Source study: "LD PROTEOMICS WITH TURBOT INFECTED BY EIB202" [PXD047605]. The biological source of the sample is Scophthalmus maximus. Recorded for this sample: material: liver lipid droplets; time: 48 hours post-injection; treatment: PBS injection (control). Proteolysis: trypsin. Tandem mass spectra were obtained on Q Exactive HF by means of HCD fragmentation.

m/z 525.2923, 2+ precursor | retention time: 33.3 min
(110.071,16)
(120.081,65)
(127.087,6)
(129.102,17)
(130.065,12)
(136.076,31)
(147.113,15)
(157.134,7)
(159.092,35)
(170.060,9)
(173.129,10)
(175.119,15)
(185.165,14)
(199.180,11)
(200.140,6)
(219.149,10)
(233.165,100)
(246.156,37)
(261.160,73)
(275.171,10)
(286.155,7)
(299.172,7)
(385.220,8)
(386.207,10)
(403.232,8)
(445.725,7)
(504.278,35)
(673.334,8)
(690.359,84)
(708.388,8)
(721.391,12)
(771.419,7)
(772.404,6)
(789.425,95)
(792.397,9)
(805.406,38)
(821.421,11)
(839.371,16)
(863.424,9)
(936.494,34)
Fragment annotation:
147.113  y1 +K
275.171  y2 +Q
403.232  y3 +Q
504.278  y4 +T
690.359  y5 +W
789.425  y6 +V
936.494  y7 +F
261.160  b2 +IF
129.102  y1-H2O
385.220  y3-H2O
386.207  y3-NH3
673.334  y5-NH3
771.419  y6-H2O
772.404  y6-NH3
233.165  a2
286.155  VW internal
120.081  imm(F)
159.092  imm(W)
Suggested sequence: IFVWTQQK - firm
Mods: none
Calculated monoisotopic mass: 1048.5706 Da
Error: -0.5 ppm
Backbone bonds with an ion: 7 of 7
Neutral mass: 1048.570 Da
Order not fixed by the main ion series: none